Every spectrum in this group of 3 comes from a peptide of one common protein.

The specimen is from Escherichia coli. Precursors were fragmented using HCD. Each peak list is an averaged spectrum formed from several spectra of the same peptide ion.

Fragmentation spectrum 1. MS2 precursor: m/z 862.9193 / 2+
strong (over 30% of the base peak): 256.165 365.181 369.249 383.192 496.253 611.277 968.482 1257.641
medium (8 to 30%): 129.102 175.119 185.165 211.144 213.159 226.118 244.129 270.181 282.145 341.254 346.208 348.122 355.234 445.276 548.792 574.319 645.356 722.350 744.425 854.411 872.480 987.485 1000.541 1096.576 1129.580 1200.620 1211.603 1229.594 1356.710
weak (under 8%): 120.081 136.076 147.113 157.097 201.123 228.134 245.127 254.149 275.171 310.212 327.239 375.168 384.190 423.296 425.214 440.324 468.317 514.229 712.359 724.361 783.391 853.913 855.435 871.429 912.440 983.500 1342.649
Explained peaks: 175.119 y1, 425.214 y3, 496.253 y4, 611.277 y5, 724.361 y6, 871.429 y7, 968.482 y8, 1096.576 y9, 548.792 y9 2+, 1211.603 y10, 1342.649 y11, 722.350 y12 2+, 282.145 b3, 383.192 b4, 514.229 b5, 854.411 b8, 1229.594 b11, 245.127 y2-NH3, 365.181 b4-H2O, 254.149 a3, 853.913 precursor-H2O 2+, 201.123 int. VT, 244.129 int. DK, 348.122 int. TMD, 375.168 int. MDK, 120.081 imm(F), 136.076 imm(Y), 384.190 b4 M+1
Putative peptide: Q[Gln->pyro-Glu]AVTMDKPFLN[Deamidated]AYSR
Confidence: 99%

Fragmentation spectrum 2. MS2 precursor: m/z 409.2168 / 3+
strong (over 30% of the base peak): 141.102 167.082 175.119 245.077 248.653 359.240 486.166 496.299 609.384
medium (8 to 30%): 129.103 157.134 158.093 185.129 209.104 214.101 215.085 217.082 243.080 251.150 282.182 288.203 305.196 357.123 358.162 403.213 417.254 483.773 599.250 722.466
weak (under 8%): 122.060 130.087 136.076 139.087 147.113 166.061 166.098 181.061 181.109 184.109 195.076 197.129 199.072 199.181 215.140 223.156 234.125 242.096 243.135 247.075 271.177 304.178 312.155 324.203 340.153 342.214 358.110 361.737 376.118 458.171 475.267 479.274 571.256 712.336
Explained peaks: 175.119 y1, 288.203 y2, 359.240 y3, 496.299 y4, 248.653 y4 2+, 609.384 y5, 305.196 y5 2+, 722.466 y6, 361.737 y6 2+, 483.773 y8 2+, 158.093 y1-NH3, 271.177 y2-NH3, 342.214 y3-NH3, 479.274 y4-NH3, 417.254 y7-H2O 2+, 242.096 b2-H2O, 243.080 b2-NH3, 357.123 b3-H2O, 358.110 b3-NH3, 486.166 b4-H2O, 599.250 b5-H2O, 712.336 b6-H2O, 403.213 precursor-H2O 3+, 157.134 int. AL-CO, 181.109 int. HA-CO, 185.129 int. AL, 209.104 int. HA, 215.140 int. EI-CO, 217.082 int. DE-CO, 223.156 int. LH-CO, 243.135 int. EI, 245.077 int. DE, 247.075 int. MD, 251.150 int. LH, 340.153 int. DEI-H2O, 358.162 int. DEI, 376.118 int. MDE
Putative peptide: QMDEILHALR
Confidence: 99%

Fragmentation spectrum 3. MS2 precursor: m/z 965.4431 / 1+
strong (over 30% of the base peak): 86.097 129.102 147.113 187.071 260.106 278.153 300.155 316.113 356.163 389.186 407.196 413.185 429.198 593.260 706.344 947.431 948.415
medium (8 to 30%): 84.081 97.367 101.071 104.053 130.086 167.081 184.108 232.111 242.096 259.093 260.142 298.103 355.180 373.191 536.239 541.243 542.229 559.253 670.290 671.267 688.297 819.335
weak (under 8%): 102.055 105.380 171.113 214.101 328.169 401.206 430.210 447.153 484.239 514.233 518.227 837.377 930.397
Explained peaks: 147.113 y1, 278.153 y2, 407.196 y3, 536.239 y4, 593.260 y5, 706.344 y6, 837.377 y7, 260.106 b2, 373.191 b3, 430.210 b4, 559.253 b5, 688.297 b6, 819.335 b7, 129.102 y1-H2O, 260.142 y2-H2O, 389.186 y3-H2O, 518.227 y4-H2O, 413.185 b4-NH3, 541.243 b5-H2O, 542.229 b5-NH3, 670.290 b6-H2O, 671.267 b6-NH3, 101.071 a1, 232.111 a2, 947.431 precursor-H2O, 948.415 precursor-NH3, 171.113 int. LG, 187.071 int. GE, 259.093 int. EE, 298.103 int. GEE-H2O, 300.155 int. LGE, 316.113 int. GEE, 429.198 int. LGEE, 447.153 int. GEEM, 84.081 imm(K-NH3), 86.097 imm(L/I), 102.055 imm(E), 104.053 imm(M)
Putative peptide: QMLGEEMK
Confidence: 99%

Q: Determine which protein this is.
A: Malate synthase A (aceB, P08997).

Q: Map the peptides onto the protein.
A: QMDEILHALR (257-266), QAVTMDKPFLNAYSR (299-313), QMLGEEMK (481-488).

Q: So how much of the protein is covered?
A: 33 of the 533 residues, or 6%.